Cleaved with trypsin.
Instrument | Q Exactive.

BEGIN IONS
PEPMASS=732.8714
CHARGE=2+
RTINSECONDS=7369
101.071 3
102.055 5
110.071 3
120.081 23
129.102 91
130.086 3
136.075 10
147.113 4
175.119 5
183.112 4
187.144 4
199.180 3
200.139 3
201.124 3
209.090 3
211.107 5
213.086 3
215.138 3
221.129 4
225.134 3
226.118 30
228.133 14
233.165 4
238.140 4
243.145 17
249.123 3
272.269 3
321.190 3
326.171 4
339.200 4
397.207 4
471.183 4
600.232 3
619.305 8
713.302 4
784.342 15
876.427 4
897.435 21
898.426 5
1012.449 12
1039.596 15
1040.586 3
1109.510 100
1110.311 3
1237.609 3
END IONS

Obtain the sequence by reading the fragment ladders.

Precursor m/z 732.8714, charge 2+, neutral mass 1463.728 Da.

y ions, from the C-terminus, starting at water plus a proton (19.018):
y1 175.119: +156.101 = R
y3 471.183: +296.064 = a gap that may be C(+45.99) + F (this step gives no order)
y4 600.232: +129.049 = E
y5 713.302: +113.070 = L/I
y6 784.342: +71.040 = A
y7 897.435: +113.093 = L/I
y8 1012.449: +115.014 = D
y9 1109.510: +97.061 = P
y10 1237.609: +128.099 = K
How far from the last y ion to MH+? 227.13 = a gap that may be A + R, or L/I + N, or Q + V (this step gives no order)

Combined: <227.13>KPDLALE<296.064>R. These steps give only the mass of each gap. Leu and Ile weigh the same, so both are written L.

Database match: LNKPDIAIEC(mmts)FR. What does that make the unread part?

LN weighs 227.127, for the gap of 227.13.
C(mmts)F weighs 296.065, for the gap of 296.064.
Calculated mass 1463.726 Da; observed 1463.728 Da.

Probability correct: 99%
Matched peaks: {"102.055": "immonium E", "120.081": "immonium F", "175.119": "y1+", "200.139": "a2+", "211.107": "b2-NH3+", "213.086": "internal PD", "228.133": "b2+", "243.145": "internal NK", "326.171": "internal PDI", "339.200": "b3-NH3+", "397.207": "internal PDIA", "471.183": "y3+", "600.232": "y4+", "619.305": "y10++", "713.302": "y5+", "784.342": "y6+", "897.435": "y7+", "1012.449": "y8+", "1109.510": "y9+", "1237.609": "y10+"}